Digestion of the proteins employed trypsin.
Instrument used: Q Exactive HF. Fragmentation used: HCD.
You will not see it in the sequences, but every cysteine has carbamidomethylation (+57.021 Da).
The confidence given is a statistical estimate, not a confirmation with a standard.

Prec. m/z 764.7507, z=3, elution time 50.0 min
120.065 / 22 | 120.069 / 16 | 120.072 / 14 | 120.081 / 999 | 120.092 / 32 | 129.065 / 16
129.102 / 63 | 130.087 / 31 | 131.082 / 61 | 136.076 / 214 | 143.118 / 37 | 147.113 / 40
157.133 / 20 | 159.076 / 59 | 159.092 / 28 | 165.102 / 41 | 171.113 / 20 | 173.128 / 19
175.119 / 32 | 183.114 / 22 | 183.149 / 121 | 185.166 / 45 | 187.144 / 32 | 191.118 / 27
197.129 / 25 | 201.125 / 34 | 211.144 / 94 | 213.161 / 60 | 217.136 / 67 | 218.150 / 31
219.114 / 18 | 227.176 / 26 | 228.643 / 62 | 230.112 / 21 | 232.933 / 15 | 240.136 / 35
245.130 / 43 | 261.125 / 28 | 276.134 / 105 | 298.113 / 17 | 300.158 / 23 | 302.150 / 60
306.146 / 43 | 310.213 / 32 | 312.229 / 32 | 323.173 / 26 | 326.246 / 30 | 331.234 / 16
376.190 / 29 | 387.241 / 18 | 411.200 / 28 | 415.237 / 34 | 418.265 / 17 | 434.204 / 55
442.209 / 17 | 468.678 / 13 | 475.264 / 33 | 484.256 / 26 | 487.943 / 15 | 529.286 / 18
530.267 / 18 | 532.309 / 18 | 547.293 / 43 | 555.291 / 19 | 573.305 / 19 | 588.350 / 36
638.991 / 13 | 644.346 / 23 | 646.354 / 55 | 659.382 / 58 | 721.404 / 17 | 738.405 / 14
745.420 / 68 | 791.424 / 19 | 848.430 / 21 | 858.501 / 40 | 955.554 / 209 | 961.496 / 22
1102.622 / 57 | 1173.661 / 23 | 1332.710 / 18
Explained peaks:
y1 147.113
y2 218.150
y3 331.234
y4 418.265
y5 532.309
y6 646.354
y7 745.420
y8 858.501
y9 955.554
y10 1102.622
y11 1173.661
b2 159.076
b3 306.146
b4 434.204
b5 547.293
b6 644.346
b8 848.430
y1-H2O 129.102
y1-NH3 130.087
y2-NH3 201.125
b5-NH3 530.267
a2 131.082
int GL-CO 143.118
int GL 171.113
int LP-CO 183.149
int LV-CO 185.166
int AF-CO 191.118
int LP 211.144
int LV 213.161
int PF-CO 217.136
int AF 219.114
int SAA 230.112
int PF 245.130
int FQ 276.134
int PFG 302.150
int PLV 310.213
int LPFG 415.237
int PFGLSA 573.305
imm(F) 120.081
Proposed sequence: SAFQLPFGLSAAFPLVNNSIAK (confidence 0.99)
Modified residues: none
Chemical formula: C108H166N26O29
Calculated monoisotopic mass: 2291.2314 Da
Precursor error: -0.5 ppm
Intensity explained: 69%
Neutral mass: 2291.230 Da
Stretches of unproven order: S1-A2, F7-G8, L9-A11